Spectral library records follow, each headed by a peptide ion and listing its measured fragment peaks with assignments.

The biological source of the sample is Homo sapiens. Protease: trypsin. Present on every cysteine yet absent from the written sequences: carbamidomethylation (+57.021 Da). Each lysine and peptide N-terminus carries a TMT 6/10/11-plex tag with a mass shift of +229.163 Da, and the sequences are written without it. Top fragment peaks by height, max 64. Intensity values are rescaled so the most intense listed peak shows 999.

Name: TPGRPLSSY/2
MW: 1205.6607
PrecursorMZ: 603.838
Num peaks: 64
110.072 200
112.087 77 imm. R-NH3
115.087 44
136.076 190 imm. Y
147.077 31 SS-CO internal
165.054 67
172.108 35
173.149 116
175.071 112 SS internal
175.156 33
176.160 102
182.081 322 y1
183.149 309 PL-CO internal
186.153 70
188.160 100
211.144 169 PL internal
230.170 999 intact tag
259.198 81
266.162 35
269.114 225 y2
269.160 151
280.166 105 PLS-H2O internal
287.191 192
294.156 394
298.176 145 PLS internal
303.222 450 a1
311.182 249 PGR internal
321.200 102 b4++
331.218 955 b1
361.215 174 b5-NH3++
476.302 32
478.791 32
483.268 31
485.295 136 b3
502.318 109
504.292 76 b8-H2O++
522.306 457
559.325 36
566.282 219 y5
580.344 37
581.826 44
596.371 99
599.372 90
624.262 33
624.366 828 b4-NH3
713.393 192
722.384 70 y6
779.407 35 y7
806.508 75
834.499 116 b6-NH3
846.443 34
858.453 33 y8-H2O
859.434 107 y8-NH3
876.296 37
876.457 813 y8
885.479 91
888.493 88
933.473 38
977.507 130
1004.520 75
1031.523 66
1034.534 71
1048.548 324
1051.551 264
Confidence in the match: very strong, 99%

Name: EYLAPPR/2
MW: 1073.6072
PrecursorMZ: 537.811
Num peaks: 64
107.454 12
110.072 157
112.087 171 imm. R-NH3
114.103 26
115.087 117
116.071 63
120.082 15
135.615 15
136.076 59 imm. Y
140.082 67
157.109 23 y1-H2O
158.093 68 y1-NH3
169.097 30 AP internal
173.150 26
175.119 461 y1
176.160 21
185.104 28
185.233 15
186.153 57
188.160 52
192.113 13
195.113 68 PP internal
196.179 13
202.087 13
212.140 284
226.537 19
230.148 25
230.170 461 intact tag
249.160 18 YL-CO internal
255.145 416 y2-NH3
272.173 87 y2
277.155 24 YL internal
279.145 17
309.192 193
317.164 17
327.202 23
331.217 189 a1
334.190 18
335.170 30
351.215 22 y3-H2O
352.198 889 y3-NH3
359.213 425 b1
364.151 18
369.224 310 y3
378.315 14
386.266 14
423.235 83 y4-NH3
440.260 127 y4
477.226 19
494.279 114 a2
521.279 22
522.276 702 b2
553.344 104 y5
607.365 151 a3
617.341 22
634.370 55
635.361 848 b3
678.403 88 a4
706.398 999 b4
716.407 320 y6
845.453 121
899.468 25
916.487 249
919.498 257
Confidence in the match: very strong, 99%

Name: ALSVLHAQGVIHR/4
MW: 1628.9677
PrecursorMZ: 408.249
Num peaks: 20
104.572 47
110.072 999 imm. H
132.827 48
155.887 52
166.061 66
175.118 368 y1
204.372 43
209.103 47 HA internal
224.725 46
251.149 177 LH internal
301.207 99 b1
312.177 240 y2
312.885 52
414.289 197 b2
425.260 168 y3
483.309 82 b3-H2O
501.322 296 b3
581.357 59 y5
600.392 251 b4
713.473 343 b5
Confidence in the match: very strong, 99%

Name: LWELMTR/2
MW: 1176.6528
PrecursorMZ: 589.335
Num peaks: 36
104.053 238 imm. M
107.426 59
110.071 153
116.071 134
158.092 373 y1-NH3
175.119 749 y1
205.097 64
216.583 64
230.170 931 intact tag
259.140 258 y2-NH3
262.713 63
293.168 63
315.259 251 a1
316.128 130 WE internal
343.255 449 b1
383.276 93
429.213 126 WEL internal
486.707 69
520.290 319 y4
529.336 284 b2
630.383 111 a3
649.330 81 y5
658.375 999 b3
747.822 83
771.459 651 b4
785.731 70
835.414 132 y6
837.242 80
890.878 85
902.500 159 b5
948.977 70
1012.245 84
1019.541 228
1020.529 558
1022.540 364
1108.165 91
Confidence in the match: very strong, 99%

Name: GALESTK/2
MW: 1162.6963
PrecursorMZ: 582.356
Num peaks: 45
100.103 18
110.071 22
121.163 18
173.150 58
175.156 17
176.160 88
186.153 56
188.159 106
230.170 999 intact tag
248.181 26
259.197 69 a1
287.191 162 b1
317.203 69
330.234 176 a2
358.229 279 b2
361.248 16
376.275 265 y1
388.243 22
443.318 116 a3
445.259 18
447.312 31
471.310 179 b3
477.322 121 y2
533.292 26
550.827 21
564.356 280 y3
572.361 101 a4
600.358 295 b4
603.325 26
659.397 19 a5
675.394 24 y4-H2O
687.385 140 b5
693.397 173 y4
717.420 37
744.435 18
760.440 58 a6
770.424 22 b6-H2O
776.486 20
788.445 34 b6
801.225 18
806.457 162
877.517 36 y6
934.540 156
988.568 65
1005.584 368
Confidence in the match: very strong, 99%

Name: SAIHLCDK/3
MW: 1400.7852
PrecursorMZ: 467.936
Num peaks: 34
110.072 999 imm. H
166.061 20
167.093 44
175.119 26
207.124 15
223.155 36 IH-CO internal
230.170 224 intact tag
235.119 34
248.181 45
251.150 36 IH internal
317.202 53 b1
319.695 44 b4++
329.239 23
330.271 12
360.245 67 a2
370.230 17 b2-H2O
376.276 231 y1
388.239 362 b2
442.323 15
473.329 148 a3
475.346 52
491.303 92 y2
499.348 22
501.324 610 b3
516.372 17
574.305 37
588.427 28
599.414 15
610.387 40 a4
627.401 53
638.382 74 b4
651.333 235 y3
730.400 16
764.417 81 y4
Confidence in the match: very strong, 99%